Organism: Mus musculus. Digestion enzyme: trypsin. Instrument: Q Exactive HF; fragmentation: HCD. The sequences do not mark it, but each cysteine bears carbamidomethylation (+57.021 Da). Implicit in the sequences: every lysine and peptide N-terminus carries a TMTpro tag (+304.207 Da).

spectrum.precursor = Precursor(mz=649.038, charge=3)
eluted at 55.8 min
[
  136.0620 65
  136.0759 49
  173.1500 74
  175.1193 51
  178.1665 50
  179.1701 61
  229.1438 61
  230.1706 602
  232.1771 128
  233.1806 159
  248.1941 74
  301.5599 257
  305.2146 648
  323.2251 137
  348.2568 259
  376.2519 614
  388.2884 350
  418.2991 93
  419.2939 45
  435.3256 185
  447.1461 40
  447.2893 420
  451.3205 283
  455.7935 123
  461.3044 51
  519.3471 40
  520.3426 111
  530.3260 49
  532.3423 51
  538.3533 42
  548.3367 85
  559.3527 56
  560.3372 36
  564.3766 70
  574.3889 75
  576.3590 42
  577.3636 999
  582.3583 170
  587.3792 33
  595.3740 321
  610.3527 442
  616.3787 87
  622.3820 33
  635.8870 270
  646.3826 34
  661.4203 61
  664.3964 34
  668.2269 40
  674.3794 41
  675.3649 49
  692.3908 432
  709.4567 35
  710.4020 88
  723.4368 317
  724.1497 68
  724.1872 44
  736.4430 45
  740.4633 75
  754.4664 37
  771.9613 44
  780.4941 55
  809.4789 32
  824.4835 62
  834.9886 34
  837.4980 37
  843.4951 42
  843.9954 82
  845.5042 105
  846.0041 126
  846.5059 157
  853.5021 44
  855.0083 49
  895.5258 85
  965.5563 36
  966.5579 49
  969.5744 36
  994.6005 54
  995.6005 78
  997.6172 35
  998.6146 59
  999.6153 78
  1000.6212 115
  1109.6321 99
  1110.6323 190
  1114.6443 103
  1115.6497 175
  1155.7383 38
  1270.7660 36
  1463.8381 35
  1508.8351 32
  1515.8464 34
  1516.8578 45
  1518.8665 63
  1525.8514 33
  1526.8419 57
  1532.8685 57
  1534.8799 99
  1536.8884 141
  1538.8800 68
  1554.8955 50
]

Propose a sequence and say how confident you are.
1. AAYLKDGS[Phospho]K (99%)

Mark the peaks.
  451.3205 y1
  376.2519 b1
  447.2893 b2
  610.3527 b3
  723.4368 b4
  1155.7383 b5
  1270.7660 b6
  635.8870 b6++
  664.3964 b7++
  520.3426 y2-H3PO4
  577.3636 y3-H3PO4
  692.3908 y4-H3PO4
  736.4430 y8-H3PO4++
  348.2568 a1
  419.2939 a2
  582.3583 a3
  616.3787 prec-H3PO4+++
  661.4203 internal LKD
  709.4567 internal YLK
  780.4941 internal AYLK
  824.4835 internal YLKD
  136.0759 immonium Y
  305.2146 tag ion